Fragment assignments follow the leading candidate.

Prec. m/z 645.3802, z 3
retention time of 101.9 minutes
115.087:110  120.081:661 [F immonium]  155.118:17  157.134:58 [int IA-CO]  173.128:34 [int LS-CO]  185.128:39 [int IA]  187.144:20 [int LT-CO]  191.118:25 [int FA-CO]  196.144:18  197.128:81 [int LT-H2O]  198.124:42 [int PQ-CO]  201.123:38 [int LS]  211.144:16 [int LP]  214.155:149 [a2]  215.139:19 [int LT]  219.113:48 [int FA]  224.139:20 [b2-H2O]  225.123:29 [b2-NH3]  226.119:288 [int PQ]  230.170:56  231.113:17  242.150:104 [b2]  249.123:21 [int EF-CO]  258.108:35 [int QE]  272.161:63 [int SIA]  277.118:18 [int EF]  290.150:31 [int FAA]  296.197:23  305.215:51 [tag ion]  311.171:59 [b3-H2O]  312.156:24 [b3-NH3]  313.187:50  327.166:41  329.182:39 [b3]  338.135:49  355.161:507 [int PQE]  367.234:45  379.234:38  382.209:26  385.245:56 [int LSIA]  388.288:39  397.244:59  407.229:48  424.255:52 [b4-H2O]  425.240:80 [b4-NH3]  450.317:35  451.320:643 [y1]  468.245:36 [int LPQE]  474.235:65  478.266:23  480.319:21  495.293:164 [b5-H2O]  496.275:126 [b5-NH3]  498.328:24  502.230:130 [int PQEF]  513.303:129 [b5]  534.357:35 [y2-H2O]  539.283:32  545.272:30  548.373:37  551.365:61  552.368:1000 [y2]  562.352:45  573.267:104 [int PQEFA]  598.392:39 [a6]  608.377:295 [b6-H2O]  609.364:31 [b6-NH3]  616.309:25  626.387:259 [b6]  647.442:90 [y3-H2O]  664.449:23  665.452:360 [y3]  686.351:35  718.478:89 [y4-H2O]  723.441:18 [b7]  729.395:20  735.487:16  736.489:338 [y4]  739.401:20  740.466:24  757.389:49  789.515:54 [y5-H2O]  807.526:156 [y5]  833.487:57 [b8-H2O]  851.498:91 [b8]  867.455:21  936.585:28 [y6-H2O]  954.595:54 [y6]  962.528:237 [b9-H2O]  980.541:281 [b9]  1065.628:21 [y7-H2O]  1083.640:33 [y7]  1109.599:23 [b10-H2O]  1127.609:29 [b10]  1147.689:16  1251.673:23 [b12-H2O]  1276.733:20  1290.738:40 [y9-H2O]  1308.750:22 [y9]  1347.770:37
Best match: QLSIALPQEFAALTK[+304.2071] (confidence 99%)
Mods: a TMTpro tag on K15 | Elemental formula: C83[13C]7H149N19[15N]2O25 | Calculated monoisotopic mass: 1933.1209 Da | Precursor error: -1.1 ppm | Share of listed intensity explained: 85% | Cleavages seen: 12 of 14 | Precursor neutral mass: 1933.119 Da

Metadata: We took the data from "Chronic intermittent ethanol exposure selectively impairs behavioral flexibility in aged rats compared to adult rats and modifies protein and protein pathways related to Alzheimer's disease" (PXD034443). Species sampled: Rattus norvegicus. Recorded for this sample: material: hippocampus; time: young adult (8 weeks old at start); tmt mix: ethanol gavage and water gavage rats; fraction: 7. For digestion, trypsin was used. Mass spectrometer: Q Exactive HF.